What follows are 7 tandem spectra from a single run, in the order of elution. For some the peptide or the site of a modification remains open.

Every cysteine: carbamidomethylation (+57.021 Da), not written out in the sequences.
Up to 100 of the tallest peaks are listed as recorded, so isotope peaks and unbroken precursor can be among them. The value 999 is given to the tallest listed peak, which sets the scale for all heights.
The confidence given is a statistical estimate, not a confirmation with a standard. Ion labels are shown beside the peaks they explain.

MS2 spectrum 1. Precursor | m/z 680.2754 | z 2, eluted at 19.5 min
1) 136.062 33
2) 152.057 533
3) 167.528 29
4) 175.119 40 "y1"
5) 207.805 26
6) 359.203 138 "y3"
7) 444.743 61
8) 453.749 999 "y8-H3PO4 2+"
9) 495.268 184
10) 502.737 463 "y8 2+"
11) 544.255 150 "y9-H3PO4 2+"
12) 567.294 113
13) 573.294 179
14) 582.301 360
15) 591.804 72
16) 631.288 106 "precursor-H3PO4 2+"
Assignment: SST[Phospho]PPRQS[Phospho]PSR
Estimated probability: 85%
Modified residues: phosphorylation on T3 and phosphorylation on S8
Calculated mass: 1358.5381 Da
Precursor mass error: -1.4 ppm
Explained intensity: 54%
Bond coverage: 3 of 10
Protein: Serine/arginine repetitive matrix protein 2 (SRRM2, Q9UQ35)
Organism: Homo sapiens
Precursor neutral mass: 1358.536 Da

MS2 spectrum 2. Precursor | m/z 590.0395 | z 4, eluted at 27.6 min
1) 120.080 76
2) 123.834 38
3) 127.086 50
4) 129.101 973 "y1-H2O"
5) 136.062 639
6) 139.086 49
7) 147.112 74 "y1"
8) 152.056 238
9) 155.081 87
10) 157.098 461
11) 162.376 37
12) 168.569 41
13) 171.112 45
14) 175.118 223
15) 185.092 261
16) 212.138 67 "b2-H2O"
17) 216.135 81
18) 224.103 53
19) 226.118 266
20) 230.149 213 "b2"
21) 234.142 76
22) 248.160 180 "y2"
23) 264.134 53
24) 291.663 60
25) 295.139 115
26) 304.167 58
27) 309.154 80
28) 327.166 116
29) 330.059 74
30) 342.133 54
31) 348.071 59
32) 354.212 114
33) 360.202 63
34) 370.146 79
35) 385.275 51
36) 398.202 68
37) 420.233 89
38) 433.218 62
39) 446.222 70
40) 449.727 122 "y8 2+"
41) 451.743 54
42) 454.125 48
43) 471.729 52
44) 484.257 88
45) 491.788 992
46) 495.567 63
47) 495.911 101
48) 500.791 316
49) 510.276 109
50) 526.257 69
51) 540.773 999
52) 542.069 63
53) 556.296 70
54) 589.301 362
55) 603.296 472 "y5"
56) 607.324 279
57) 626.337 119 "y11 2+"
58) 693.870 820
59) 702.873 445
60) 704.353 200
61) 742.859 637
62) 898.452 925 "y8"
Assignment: TKPTQAAGPSS[Phospho]PQKPPTPEETK
Estimated probability: 45%
Lower-ranked matches: TKPTQAAGPS[Phospho]SPQKPPTPEETK (15%); TKPT[Phospho]QAAGPSSPQKPPTPEETK (15%); T[Phospho]KPTQAAGPSSPQKPPTPEETK (10%)
Too few site-determining ions to place the modification firmly.
Protein: DNA repair protein XRCC1 (XRCC1, P18887)
Organism: Homo sapiens
Precursor neutral mass: 2356.129 Da

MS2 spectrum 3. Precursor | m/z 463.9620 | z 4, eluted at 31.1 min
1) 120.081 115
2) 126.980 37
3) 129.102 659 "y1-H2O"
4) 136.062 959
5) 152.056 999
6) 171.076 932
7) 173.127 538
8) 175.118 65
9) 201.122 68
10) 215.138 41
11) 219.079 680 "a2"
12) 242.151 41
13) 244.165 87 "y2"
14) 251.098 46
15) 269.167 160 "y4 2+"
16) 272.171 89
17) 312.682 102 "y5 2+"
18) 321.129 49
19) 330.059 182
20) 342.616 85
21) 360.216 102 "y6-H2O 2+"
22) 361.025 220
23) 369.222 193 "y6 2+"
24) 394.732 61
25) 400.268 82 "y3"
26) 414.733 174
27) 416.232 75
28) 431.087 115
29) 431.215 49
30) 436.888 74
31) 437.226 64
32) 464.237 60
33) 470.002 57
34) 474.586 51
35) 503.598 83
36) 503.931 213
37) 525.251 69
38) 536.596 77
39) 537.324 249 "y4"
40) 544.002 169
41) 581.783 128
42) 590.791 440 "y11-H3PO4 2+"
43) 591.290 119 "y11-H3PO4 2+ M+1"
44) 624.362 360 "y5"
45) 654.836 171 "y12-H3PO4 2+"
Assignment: DMSLKDS[Phospho]GSDLSHRPK
Estimated probability: 55%
Lower-ranked matches: DMSLKDSGS[Phospho]DLSHRPK (35%)
Too few site-determining ions to place the modification firmly.
Protein: Histone acetyltransferase KAT7 (KAT7, O95251)
Organism: Homo sapiens
Precursor neutral mass: 1851.819 Da

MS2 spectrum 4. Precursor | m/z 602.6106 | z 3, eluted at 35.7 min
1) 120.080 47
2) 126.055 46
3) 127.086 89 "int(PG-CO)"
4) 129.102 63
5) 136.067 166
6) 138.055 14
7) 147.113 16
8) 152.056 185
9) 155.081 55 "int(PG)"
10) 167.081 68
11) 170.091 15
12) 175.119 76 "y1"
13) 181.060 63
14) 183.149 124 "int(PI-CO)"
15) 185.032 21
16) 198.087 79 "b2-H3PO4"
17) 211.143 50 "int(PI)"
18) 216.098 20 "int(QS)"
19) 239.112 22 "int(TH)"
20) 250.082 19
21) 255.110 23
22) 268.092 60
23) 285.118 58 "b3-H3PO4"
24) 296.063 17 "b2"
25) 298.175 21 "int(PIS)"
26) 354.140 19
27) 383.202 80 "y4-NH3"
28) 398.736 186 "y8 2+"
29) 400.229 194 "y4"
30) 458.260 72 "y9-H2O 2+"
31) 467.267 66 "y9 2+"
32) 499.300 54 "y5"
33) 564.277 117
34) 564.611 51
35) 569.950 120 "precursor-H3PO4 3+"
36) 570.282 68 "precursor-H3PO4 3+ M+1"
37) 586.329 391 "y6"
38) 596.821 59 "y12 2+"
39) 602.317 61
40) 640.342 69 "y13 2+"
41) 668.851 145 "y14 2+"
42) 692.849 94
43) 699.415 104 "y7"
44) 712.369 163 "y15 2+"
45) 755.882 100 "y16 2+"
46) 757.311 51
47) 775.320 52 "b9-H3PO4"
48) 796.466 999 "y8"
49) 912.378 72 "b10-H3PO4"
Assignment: S[Phospho]QSSGSSATHPISVPGAR
Estimated probability: 98%
Modified residues: phosphorylation on S1
Calculated mass: 1804.8105 Da
Precursor mass error: -0.3 ppm
Explained intensity: 75%
Bond coverage: 12 of 17
Protein: Insulin receptor substrate 2 (IRS2, Q9Y4H2)
Organism: Homo sapiens
Precursor neutral mass: 1804.810 Da

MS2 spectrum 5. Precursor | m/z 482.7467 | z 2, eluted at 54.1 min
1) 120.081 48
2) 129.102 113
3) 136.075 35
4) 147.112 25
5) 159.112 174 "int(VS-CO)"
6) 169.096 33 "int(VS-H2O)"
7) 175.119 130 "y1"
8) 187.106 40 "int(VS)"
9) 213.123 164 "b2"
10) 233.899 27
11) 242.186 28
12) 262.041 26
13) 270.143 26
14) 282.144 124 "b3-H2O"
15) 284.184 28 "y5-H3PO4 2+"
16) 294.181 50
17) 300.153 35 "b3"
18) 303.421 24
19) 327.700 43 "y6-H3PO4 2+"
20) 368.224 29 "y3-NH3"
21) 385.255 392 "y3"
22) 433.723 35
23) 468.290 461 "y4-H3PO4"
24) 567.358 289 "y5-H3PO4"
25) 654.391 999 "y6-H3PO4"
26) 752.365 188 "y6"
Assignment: [Acetyl]-AVSVT[Phospho]PIR
Estimated probability: 99%
Modified residues: acetylation on the N-terminus and phosphorylation on T5
Calculated mass: 963.4790 Da
Precursor mass error: -0.2 ppm
Explained intensity: 88%
Bond coverage: 4 of 7
Protein: Muscleblind-like protein 1 (MBNL1, Q9NR56)
Organism: Homo sapiens
Precursor neutral mass: 963.479 Da

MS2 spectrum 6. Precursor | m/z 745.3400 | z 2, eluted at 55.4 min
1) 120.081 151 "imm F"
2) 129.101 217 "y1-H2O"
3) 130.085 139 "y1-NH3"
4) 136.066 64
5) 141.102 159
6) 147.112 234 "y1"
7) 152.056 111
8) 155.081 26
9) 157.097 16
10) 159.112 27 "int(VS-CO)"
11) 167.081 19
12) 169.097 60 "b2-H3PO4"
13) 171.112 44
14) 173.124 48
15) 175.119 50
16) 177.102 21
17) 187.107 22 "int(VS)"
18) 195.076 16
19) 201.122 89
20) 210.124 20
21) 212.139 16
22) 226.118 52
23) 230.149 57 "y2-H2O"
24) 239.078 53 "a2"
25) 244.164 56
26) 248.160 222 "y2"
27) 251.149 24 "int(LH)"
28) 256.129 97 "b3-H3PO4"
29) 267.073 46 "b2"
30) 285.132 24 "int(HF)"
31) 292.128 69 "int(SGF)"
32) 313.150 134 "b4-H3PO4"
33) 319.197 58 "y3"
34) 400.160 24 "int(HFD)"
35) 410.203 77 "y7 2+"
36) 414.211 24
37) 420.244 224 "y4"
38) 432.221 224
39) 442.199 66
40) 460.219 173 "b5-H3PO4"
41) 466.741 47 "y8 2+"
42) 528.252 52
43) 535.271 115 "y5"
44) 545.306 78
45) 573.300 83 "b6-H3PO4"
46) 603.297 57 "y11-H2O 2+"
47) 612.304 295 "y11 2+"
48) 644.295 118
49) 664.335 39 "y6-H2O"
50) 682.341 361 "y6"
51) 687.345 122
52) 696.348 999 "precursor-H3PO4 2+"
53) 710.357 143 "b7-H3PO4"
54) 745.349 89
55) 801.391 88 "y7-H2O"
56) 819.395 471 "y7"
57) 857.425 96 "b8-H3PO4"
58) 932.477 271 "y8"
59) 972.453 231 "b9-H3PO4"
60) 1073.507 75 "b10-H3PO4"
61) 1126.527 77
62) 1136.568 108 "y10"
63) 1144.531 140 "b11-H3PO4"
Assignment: S[Phospho]VSGFLHFDTATK
Estimated probability: 70%
Lower-ranked matches: SVS[Phospho]GFLHFDTATK (30%)
Too few site-determining ions to place the modification firmly.
Protein: Nuclear pore complex protein Nup205 (NUP205, Q92621)
Organism: Homo sapiens
Precursor neutral mass: 1488.665 Da

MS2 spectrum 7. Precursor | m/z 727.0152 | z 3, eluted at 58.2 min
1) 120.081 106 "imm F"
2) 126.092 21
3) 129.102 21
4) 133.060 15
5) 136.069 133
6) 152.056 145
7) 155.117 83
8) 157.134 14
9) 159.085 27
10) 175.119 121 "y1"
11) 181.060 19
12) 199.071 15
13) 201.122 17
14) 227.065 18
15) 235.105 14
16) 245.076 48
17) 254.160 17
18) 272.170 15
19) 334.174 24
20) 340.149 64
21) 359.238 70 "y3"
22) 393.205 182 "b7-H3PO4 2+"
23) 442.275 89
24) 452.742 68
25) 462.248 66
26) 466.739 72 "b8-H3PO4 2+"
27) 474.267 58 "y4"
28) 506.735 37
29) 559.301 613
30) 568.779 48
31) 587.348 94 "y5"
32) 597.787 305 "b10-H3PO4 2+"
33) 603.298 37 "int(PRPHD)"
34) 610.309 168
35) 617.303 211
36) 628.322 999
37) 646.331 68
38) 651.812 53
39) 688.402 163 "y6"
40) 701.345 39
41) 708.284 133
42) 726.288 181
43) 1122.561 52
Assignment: S[Phospho]LPRPHDFFDAQTLDAIR
Estimated probability: 90%
Modified residues: phosphorylation on S1
Calculated mass: 2178.0259 Da
Precursor mass error: -1.0 ppm
Explained intensity: 25%
Bond coverage: 5 of 17
Protein: Zinc finger protein AEBP2 (AEBP2, Q6ZN18)
Organism: Homo sapiens
Precursor neutral mass: 2178.024 Da

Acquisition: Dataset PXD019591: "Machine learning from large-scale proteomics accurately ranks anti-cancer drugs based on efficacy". Source species: Homo sapiens. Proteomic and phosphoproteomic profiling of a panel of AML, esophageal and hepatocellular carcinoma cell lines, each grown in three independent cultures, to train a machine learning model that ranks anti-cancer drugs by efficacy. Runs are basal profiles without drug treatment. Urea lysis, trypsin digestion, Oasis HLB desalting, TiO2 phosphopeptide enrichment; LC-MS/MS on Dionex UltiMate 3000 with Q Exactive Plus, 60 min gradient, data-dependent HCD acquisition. Recorded for this sample: material: cancer cell line. Proteolysis was carried out with trypsin. Tandem mass spectra were obtained on Q Exactive Plus.